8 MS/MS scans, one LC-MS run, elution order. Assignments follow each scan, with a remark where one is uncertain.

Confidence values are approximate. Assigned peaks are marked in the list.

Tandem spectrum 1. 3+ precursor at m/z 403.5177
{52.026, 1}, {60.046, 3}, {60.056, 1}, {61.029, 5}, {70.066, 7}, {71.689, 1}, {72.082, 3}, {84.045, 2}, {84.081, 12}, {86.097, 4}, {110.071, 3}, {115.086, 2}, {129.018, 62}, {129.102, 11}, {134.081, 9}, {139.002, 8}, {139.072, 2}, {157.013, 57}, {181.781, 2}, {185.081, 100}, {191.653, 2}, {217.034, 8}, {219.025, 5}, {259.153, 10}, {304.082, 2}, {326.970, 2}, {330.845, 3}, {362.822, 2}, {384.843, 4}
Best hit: no confident match

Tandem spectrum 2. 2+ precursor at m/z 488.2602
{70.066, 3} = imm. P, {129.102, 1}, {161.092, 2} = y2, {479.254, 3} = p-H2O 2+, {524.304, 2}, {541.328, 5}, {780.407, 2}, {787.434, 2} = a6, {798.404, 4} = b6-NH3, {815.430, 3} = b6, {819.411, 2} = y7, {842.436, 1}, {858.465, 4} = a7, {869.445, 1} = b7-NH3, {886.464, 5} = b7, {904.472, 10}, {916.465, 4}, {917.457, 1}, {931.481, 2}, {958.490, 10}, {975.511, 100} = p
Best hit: RPYNQRAA, moderate, 70%

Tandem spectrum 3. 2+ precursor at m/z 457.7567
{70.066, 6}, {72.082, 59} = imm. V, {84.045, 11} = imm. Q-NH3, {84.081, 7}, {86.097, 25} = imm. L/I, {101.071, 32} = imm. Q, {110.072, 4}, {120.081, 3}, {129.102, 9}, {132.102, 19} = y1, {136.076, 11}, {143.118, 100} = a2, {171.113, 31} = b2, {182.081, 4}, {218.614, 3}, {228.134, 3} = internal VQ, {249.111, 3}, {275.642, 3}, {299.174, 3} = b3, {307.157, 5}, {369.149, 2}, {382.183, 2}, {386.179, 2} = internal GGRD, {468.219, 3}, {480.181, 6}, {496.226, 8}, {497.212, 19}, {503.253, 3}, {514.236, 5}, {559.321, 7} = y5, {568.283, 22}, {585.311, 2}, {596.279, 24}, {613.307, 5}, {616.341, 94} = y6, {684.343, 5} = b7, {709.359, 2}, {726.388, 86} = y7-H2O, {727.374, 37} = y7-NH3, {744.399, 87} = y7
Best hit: AVQGGRDVL, strong, 90%
Elemental formula: C38H67N13O13

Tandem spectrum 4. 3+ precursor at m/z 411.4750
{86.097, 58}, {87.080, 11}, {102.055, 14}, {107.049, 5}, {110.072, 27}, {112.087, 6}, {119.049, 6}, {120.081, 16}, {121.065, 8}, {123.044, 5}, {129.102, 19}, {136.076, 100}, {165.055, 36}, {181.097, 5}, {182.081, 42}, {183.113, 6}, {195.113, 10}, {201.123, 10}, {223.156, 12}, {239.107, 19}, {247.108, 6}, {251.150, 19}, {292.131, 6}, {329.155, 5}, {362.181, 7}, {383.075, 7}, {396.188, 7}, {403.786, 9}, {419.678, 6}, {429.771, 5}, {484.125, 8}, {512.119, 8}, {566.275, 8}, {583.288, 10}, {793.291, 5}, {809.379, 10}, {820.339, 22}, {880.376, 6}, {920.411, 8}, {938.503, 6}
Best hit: not identified

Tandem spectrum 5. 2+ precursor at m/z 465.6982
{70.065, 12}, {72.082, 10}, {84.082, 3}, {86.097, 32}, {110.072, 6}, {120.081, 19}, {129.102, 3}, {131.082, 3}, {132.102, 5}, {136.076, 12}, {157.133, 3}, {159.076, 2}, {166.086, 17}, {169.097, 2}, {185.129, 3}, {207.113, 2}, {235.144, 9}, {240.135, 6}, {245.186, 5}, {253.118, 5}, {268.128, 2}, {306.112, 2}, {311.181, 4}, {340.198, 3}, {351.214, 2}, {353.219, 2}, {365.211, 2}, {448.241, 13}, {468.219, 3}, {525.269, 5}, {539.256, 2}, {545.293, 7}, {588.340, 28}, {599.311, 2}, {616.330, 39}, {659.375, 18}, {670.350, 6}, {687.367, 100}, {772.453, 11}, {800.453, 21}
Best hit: unknown

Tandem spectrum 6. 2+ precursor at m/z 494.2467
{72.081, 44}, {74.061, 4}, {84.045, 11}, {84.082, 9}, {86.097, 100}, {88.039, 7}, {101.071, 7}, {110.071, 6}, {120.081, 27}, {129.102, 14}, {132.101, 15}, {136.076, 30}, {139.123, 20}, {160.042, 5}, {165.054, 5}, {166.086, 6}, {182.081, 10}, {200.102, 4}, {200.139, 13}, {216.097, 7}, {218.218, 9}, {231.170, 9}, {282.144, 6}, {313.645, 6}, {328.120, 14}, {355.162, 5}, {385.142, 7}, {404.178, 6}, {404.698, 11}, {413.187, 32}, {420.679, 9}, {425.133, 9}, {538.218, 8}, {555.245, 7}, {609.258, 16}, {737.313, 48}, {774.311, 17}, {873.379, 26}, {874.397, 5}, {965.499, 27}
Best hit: no confident match

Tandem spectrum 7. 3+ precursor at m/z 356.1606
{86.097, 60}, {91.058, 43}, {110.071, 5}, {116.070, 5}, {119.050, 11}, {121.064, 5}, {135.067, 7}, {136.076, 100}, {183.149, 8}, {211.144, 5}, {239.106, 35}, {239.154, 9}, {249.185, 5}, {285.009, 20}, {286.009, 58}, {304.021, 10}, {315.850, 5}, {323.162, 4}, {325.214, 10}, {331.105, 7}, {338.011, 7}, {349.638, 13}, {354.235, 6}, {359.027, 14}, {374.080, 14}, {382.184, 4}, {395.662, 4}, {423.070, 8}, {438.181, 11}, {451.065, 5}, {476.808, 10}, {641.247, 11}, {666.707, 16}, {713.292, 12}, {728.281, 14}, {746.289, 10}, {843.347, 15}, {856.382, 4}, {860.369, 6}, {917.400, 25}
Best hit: none found

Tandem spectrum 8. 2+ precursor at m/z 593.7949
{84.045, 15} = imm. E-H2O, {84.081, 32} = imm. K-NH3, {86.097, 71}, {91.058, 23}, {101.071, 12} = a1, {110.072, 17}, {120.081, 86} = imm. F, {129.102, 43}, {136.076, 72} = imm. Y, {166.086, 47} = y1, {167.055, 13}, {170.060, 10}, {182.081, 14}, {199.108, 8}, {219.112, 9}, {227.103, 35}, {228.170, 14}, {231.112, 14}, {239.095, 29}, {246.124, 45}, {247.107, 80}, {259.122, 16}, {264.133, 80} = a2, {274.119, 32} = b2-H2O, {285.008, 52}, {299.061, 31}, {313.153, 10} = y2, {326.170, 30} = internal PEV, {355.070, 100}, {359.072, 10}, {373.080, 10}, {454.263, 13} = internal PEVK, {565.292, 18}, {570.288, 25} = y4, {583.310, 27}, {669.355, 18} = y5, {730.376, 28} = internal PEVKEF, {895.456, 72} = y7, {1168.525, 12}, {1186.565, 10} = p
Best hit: QYPEVKEFF, strong, 95%
Elemental formula: C58H79N11O16

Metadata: The sample is from Homo sapiens. Digestion: none; peptides measured without protease treatment. Instrument of acquisition: orbitrap.